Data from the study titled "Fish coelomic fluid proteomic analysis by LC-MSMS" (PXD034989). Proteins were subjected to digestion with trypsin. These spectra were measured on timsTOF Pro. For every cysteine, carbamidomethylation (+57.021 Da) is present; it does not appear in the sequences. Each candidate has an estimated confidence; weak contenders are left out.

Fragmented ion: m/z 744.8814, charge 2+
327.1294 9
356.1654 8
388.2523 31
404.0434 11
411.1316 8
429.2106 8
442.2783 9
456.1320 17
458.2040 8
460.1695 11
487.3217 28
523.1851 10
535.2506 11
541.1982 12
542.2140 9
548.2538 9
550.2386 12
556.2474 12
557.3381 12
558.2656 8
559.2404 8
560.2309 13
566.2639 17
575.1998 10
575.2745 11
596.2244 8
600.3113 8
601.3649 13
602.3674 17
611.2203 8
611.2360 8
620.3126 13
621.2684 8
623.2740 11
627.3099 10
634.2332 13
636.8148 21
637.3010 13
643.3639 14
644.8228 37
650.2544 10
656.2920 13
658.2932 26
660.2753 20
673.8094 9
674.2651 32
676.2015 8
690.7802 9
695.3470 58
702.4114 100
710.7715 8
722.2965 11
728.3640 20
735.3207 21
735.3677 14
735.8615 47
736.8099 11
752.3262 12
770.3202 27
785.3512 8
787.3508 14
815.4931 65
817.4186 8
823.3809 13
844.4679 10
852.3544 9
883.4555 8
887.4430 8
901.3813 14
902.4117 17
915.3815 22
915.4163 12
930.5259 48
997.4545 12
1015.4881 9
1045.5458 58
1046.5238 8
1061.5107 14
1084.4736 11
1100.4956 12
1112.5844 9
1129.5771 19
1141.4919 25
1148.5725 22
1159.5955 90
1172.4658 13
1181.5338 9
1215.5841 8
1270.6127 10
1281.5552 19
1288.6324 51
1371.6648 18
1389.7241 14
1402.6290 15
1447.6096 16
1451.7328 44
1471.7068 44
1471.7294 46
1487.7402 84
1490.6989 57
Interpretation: VTENDDLTNVIQK
ID confidence: 99%
Chemical formula: C62H105N17O25
Precursor error: +1.0 ppm
Bonds covered: 10 of 12
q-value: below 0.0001
Observed mass: 1487.748 Da
Fragment matches: y3 (388.25) | y4 (487.32) | y5 (601.36) | y6 (702.41) | y7 (815.49) | y8 (930.53) | y9 (1045.55) | y10 (1159.60) | y11 (1288.63) | y11^2 (644.82) | y12^2 (695.35) | b5 (559.24) | b6 (674.27) | b7 (787.35) | y11-18 (1270.61) | y12-18 (1371.66) | b5-17 (542.21) | b7-17 (770.32) | b10-17 (1084.47) | parent-18^2 (735.86) | internal TEND (460.17)